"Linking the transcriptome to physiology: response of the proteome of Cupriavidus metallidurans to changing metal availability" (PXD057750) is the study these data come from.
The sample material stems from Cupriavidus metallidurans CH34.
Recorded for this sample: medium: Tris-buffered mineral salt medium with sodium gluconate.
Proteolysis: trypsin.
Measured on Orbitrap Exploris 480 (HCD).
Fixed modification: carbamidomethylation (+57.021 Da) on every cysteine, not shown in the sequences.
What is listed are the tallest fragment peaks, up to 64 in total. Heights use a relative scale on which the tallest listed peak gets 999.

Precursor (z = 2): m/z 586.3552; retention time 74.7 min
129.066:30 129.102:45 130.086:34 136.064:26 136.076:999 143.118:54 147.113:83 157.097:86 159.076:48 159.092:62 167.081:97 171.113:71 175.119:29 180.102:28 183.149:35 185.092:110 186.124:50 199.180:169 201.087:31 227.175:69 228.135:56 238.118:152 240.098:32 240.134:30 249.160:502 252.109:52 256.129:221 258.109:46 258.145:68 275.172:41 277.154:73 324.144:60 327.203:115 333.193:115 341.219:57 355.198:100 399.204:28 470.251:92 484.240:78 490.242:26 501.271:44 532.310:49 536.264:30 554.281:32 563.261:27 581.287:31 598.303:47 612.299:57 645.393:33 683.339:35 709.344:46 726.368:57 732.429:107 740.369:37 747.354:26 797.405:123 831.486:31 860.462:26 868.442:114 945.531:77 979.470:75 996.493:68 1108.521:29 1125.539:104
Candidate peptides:
  LLNVSLGTVQK (prob. 99%)
PTMs: none; Share of listed intensity explained: 16%; Bonds covered: 7 of 10; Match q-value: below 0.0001; Protein: Excisionase/Xis, DNA-binding protein (Rmet_0587, Q1LQV3); Observed mass: 1170.696 Da; Order not shown by the fragments: G7-V9
Ion assignments: 129.102 y1-H2O | 130.086 y1-NH3 | 147.113 y1 | 199.180 a2 | 227.175 b2 | 258.145 y2-NH3 | 275.172 y2 | 341.219 b3 | 532.310 y5 | 645.393 y6 | 732.429 y7 | 831.486 y8 | 945.531 y9
Probably mixed in: YLPSAVEQAAQQHWK [z=3] - 277.154 b2 | 333.193 y2 | 470.251 y3 | 726.368 y5 | 797.405 y6 | 868.442 y7 | 1125.539 y9